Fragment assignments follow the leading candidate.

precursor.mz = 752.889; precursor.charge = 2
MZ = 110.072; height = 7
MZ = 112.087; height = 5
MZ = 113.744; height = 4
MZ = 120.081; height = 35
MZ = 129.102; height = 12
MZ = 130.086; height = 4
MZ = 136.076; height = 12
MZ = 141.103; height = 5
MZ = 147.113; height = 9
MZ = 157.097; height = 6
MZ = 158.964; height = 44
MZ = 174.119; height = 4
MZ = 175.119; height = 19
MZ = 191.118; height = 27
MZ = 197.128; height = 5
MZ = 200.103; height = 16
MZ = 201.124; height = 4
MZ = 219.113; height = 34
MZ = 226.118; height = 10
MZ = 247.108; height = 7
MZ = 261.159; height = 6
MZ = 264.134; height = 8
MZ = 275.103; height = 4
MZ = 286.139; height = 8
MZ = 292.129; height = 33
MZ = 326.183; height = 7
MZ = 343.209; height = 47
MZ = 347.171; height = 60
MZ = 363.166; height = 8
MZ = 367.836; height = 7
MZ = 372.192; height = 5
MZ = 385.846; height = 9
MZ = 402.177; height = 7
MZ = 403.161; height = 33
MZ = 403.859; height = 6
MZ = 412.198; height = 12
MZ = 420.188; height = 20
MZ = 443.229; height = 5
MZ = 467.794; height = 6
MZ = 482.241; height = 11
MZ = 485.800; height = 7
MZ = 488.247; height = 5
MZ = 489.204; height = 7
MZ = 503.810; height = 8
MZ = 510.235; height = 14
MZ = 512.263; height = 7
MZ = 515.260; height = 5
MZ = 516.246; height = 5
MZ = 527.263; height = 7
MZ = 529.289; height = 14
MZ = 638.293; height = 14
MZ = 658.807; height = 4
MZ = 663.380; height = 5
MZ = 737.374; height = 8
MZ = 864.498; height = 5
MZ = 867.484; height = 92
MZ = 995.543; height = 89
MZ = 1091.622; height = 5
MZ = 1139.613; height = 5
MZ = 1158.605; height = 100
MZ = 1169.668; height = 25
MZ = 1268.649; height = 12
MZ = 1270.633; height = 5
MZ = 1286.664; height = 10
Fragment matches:
175.12	y1 +R
343.21	y3 +PA
529.29	y4 +W
867.48	y7 +IPQ
995.54	y8 +Q
1158.61	y9 +Y
1286.66	y10 +Q
219.11	b2 +FA
347.17	b3 +Q
510.24	b4 +Y
638.29	b5 +Q
326.18	y3-NH3
512.26	y4-NH3
737.37	y6-NH3
191.12	a2
482.24	a4
200.10	int. AQ
226.12	int. PQ
264.13	int. QY-CO
292.13	int. QY
363.17	int. AQY
412.20	int. PQW
420.19	int. QYQ
112.09	immonium R-NH3
120.08	immonium F
136.08	immonium Y
Candidate peptides: {"FAQYQIPQWPAR": "near certain, 99%"}
Modified residues: none
Molecular formula: C72H101N19O17
Protein match: Putative streptogramin lyase (NVIE_003330, A0A060HCR5)
Protein's organism: Nitrososphaera viennensis

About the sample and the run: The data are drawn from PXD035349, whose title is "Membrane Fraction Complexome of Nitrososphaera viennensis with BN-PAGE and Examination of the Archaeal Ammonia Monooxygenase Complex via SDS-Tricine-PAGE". The sample is from Nitrososphaera viennensis EN76. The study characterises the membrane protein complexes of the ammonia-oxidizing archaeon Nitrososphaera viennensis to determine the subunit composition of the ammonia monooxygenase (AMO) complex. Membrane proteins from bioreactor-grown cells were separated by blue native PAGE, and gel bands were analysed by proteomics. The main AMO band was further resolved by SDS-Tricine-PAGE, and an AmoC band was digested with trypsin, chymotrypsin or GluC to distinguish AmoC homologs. Conditions of this sample: strain: EN76; material: membrane fraction; medium: freshwater medium with ammonium chloride and pyruvate; setting: continuous bioreactor culture; extract: n-dodecyl-beta-D-maltoside solubilised membrane proteins, gel bands. The proteins were cleaved with trypsin. Instrument used: Q Exactive HF. The software merged each recognised isotope cluster into one peak at charge 1.